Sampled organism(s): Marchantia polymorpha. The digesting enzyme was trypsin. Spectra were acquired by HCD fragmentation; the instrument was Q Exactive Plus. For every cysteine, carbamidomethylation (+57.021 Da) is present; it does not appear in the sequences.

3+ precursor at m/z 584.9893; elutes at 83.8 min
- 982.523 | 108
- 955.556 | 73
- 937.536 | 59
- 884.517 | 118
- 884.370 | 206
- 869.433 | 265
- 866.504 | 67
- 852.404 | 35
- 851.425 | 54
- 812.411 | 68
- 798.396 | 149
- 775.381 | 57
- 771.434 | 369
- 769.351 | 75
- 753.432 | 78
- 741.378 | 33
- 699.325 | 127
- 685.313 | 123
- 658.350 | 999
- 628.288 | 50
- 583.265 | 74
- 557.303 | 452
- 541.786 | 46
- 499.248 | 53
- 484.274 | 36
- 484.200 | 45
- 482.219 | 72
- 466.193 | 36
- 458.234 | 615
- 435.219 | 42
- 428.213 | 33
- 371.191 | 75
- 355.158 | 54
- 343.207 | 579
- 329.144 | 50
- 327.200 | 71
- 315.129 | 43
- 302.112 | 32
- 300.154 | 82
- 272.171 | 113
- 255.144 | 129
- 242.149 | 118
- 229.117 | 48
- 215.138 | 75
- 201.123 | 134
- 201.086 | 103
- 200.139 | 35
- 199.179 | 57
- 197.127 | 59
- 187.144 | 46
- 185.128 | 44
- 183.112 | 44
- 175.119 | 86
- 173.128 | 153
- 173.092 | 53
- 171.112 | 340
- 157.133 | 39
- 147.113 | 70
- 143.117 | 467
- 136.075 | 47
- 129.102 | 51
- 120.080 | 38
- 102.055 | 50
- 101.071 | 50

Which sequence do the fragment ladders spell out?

The precursor appears at m/z 584.9893 with charge 3+; its neutral mass is 1751.946 Da.

Series: y; read from: C-terminus; start: water plus a proton (19.018):
y1 175.119: +156.101 = R
y2 272.171: +97.052 = P
y3 343.207: +71.036 = A
y4 458.234: +115.027 = D
y5 557.303: +99.069 = V
y6 658.350: +101.047 = T
y7 771.434: +113.084 = L/I
y8 884.517: +113.083 = L/I
y9 955.556: +71.039 = A
Beyond the last y ion, up to the whole peptide (MH+): 797.40 = a gap (residues unknown)

Here is the b series, read from the N-terminus and starting from a proton (1.007):
b2 171.112: +170.105 = a gap (could be A + V, or G + L/I, in either order)
b3 242.149: +71.037 = A
b4 371.191: +129.042 = E
b5 499.248: +128.057 = Q
b? 685.313: +186.065 = a gap (could be W, or A + D, or E + G, in either order)
b? 798.396: +113.083 = L/I
b? 869.433: +71.037 = A
b? 982.523: +113.090 = L/I

These steps get as far as <gap 170.105>AEQ<gap 186.065>LALLTVDAPR, leaving the gaps open. L stands for leucine or isoleucine, which have the same mass.

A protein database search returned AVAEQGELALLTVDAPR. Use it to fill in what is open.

- AV: calculated 170.106, observed 170.105
- GE: calculated 186.064, observed 186.065
Calculated mass 1751.942 Da; observed 1751.946 Da.

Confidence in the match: near certain
Annotated peaks: 175.119: y1; 272.171: y2; 343.207: y3; 458.234: y4; 557.303: y5; 658.350: y6; 771.434: y7; 884.517: y8; 955.556: y9; 171.112: b2; 242.149: b3; 371.191: b4; 499.248: b5; 685.313: b7; 798.396: b8; 869.433: b9; 982.523: b10; 255.144: y2-NH3; 866.504: y8-H2O; 937.536: y9-H2O; 482.219: b5-NH3; 851.425: b9-H2O; 852.404: b9-NH3; 143.117: a2; 157.133: internal LA-CO; 173.092: internal AE-CO; 173.128: internal TV-CO; 183.112: internal TV-H2O; 185.128: internal LA; 187.144: internal LT-CO; 197.127: internal LT-H2O; 201.086: internal AE; 201.123: internal TV; 215.138: internal LT; 300.154: internal VAE; 315.129: internal EQG; 329.144: internal AEQ; 428.213: internal VAEQ; 101.071: Imm-Q; 102.055: Imm-E